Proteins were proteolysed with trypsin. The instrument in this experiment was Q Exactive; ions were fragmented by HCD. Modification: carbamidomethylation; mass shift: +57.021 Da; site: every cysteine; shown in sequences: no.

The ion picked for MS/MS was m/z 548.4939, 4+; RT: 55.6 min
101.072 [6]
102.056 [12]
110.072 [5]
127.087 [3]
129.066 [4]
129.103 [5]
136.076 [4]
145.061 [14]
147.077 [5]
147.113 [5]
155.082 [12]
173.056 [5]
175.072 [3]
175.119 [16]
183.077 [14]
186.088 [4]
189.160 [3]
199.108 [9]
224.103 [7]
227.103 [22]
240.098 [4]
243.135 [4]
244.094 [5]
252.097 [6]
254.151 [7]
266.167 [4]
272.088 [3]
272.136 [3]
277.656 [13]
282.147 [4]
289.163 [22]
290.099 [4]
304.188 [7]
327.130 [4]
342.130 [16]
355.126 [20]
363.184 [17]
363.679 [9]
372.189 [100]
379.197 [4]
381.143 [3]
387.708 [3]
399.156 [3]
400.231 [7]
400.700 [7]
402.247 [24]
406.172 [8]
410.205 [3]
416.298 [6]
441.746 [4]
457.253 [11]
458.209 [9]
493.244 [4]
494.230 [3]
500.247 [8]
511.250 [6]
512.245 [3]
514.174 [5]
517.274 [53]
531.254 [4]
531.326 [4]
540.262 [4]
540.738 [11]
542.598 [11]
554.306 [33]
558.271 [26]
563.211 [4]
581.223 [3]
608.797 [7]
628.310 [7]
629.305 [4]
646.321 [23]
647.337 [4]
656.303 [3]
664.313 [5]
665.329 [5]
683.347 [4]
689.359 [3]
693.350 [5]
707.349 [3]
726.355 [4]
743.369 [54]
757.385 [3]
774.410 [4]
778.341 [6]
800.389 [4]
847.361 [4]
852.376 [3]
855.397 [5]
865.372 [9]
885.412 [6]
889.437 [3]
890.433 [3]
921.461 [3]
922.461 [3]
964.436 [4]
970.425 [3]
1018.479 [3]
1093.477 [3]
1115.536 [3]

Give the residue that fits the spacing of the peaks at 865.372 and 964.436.
Gap: 99.064 | Match: valine (V) | Residue mass: 99.068

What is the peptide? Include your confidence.
1. VREDYDSVEQDGDEPGPQR	confident

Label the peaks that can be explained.
175.12 y1 | 400.23 y3 | 457.25 y4 | 554.31 y5 | 277.66 y5++ | 683.35 y6 | 855.40 y8 | 970.43 y9 | 500.25 b4 | 778.34 b6 | 865.37 b7 | 964.44 b8 | 1093.48 b9 | 540.74 y10-H2O++ | 847.36 b7-H2O | 101.07 immonium Q | 102.06 immonium E | 136.08 immonium Y

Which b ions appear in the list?
b4, b6, b7, b8 and b9.